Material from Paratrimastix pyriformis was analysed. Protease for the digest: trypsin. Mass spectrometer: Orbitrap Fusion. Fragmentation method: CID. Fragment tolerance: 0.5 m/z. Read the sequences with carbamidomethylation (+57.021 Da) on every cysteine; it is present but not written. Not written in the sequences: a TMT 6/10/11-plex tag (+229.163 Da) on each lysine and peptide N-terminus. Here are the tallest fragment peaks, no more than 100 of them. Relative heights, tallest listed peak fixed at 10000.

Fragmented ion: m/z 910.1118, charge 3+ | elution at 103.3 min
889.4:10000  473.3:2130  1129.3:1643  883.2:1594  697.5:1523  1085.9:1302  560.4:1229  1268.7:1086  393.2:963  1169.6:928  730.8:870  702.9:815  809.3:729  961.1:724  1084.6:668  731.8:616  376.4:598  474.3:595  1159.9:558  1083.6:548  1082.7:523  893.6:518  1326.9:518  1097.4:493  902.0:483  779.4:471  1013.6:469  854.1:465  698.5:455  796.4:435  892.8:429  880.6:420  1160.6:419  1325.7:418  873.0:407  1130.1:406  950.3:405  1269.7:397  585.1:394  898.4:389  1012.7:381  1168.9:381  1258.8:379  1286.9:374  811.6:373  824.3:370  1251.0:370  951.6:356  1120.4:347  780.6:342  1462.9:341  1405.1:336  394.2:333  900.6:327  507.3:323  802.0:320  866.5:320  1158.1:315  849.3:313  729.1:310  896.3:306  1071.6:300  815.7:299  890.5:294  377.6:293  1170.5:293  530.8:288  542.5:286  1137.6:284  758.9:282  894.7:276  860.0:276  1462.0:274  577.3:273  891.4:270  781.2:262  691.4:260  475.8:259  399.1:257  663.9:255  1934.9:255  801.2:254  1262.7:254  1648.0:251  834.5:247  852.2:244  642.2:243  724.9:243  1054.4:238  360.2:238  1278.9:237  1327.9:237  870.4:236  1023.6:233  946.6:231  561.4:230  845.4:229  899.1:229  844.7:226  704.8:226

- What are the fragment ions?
  376.4: y1
473.3: y2
560.4: y3
697.5: y4
1012.7: y7
730.8: y11²⁺
880.6: y14²⁺
393.2: b1
1169.6: b8
1268.7: b9
1325.7: b10
893.6: y6-H2O
394.2: b1 M+1
474.3: y2 M+1
561.4: y3 M+1
698.5: y4 M+1
894.7: y6-H2O M+1
1170.5: b8 M+1
1269.7: b9 M+1

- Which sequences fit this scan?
  1) YPGM[Oxidation]DCISVGPYMTDVHSPK (prob. 98%)

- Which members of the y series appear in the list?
  y1, y2, y3, y4, y7, y11 and y14.

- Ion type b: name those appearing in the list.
  b1, b8, b9 and b10.